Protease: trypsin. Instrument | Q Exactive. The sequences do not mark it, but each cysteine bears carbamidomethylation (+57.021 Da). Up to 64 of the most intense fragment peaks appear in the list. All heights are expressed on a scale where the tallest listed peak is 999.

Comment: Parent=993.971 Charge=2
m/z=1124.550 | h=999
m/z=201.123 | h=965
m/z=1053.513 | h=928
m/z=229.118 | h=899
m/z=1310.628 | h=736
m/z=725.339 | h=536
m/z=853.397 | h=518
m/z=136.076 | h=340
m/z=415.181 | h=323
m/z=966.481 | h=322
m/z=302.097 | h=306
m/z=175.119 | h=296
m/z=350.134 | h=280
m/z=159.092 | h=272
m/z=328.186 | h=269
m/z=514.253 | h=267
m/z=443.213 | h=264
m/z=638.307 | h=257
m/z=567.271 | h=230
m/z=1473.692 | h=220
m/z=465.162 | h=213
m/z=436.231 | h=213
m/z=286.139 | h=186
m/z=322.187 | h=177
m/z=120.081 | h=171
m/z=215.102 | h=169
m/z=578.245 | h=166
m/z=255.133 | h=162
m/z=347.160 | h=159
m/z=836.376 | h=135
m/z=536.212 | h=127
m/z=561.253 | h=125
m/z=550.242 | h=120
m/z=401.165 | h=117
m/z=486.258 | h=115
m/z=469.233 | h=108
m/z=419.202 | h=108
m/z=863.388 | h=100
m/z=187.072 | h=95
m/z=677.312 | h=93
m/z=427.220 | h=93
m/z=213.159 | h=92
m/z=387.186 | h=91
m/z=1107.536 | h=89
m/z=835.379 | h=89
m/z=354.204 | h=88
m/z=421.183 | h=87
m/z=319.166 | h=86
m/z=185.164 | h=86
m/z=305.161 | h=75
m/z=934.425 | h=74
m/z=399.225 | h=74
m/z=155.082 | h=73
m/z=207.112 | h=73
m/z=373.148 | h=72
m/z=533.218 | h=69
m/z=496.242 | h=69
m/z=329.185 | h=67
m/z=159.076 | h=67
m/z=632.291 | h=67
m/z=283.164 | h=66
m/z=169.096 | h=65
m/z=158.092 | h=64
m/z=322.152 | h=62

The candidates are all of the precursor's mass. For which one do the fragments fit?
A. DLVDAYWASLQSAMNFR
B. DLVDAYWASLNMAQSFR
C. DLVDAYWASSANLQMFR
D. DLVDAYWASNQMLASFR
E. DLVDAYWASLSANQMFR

Answer: A, DLVDAYWASLQSAMNFR. Compare the matched b and y ions: 19 for A, 15 for B, 14 for C, 14 for D and 15 for E.

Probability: 99%
Interpreted peaks: 175.119 y1+; 322.187 y2+; 436.231 y3+; 567.271 y4+; 638.307 y5+; 725.339 y6+; 853.397 y7+; 966.481 y8+; 1053.513 y9+; 1124.550 y10+; 1310.628 y11+; 1473.692 y12+; 229.118 b2+; 328.186 b3+; 443.213 b4+; 514.253 b5+; 677.312 b6+; 863.388 b7+; 934.425 b8+; 158.092 y1-NH3+; 305.161 y2-NH3+; 419.202 y3-NH3+; 550.242 y4-NH3+; 835.379 y7-H2O+; 836.376 y7-NH3+; 496.242 b5-H2O+; 201.123 a2+; 486.258 a5+; 159.076 int AS; 185.164 int LV-CO; 187.072 int DA; 213.159 int LV; 215.102 int VD; 286.139 int VDA; 350.134 int DAY; 399.225 int LVDA; 421.183 int AYW; 536.212 int DAYW; 120.081 Imm-F; 136.076 Imm-Y; 159.092 Imm-W